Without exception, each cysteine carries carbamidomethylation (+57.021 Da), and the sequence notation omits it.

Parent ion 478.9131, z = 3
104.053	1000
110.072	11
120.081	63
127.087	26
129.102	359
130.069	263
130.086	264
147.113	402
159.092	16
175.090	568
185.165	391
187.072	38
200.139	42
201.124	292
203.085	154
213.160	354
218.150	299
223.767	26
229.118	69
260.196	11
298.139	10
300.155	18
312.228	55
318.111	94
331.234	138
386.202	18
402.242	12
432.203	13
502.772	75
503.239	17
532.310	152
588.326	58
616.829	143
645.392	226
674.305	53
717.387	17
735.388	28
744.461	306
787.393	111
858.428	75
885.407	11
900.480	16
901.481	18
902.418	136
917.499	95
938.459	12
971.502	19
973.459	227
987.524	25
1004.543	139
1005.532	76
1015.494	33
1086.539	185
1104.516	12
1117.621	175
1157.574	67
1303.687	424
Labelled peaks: 147.113 is y1, 218.150 is y2, 331.234 is y3, 717.387 is y6, 917.499 is y8, 1004.543 is y9, 502.772 is y9++, 1117.621 is y10, 616.829 is y11++, 1303.687 is y12, 203.085 is b2, 318.111 is b3, 129.102 is y1-H2O, 130.086 is y1-NH3, 200.139 is y2-H2O, 201.124 is y2-NH3, 900.480 is y8-NH3, 175.090 is a2, 187.072 is int. AD, 229.118 is int. DI, 300.155 is int. ADI, 104.053 is Imm-M, 901.481 is y8-NH3 13C
Call: MADISSIRDDIAK
Confidence in the match: 99%
Elemental formula: C59H103N17O22S; Monoisotopic mass: 1433.7184 Da; Error: -0.7 ppm; Matched intensity: 61%; Backbone bonds with an ion: 9 of 12; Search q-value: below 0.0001; Protein match: Acetyl-CoA synthetase (ADP-forming) (NVIE_024650, A0A060HJJ1); Species: Nitrososphaera viennensis; Stretches of unproven order: S6-I7, R8-D10

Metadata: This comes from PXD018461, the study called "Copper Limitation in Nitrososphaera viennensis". This sample is of Nitrososphaera viennensis EN76 origin. Sample conditions: strain: EN76; material: cells; treatment: copper limitation (TETA chelator); time: 13 days; extract: TRIzol protein extract. Digestion enzyme: trypsin. MS/MS acquired on Q Exactive Plus. Where isotope peaks gave a fragment's charge, it was converted to its singly charged m/z.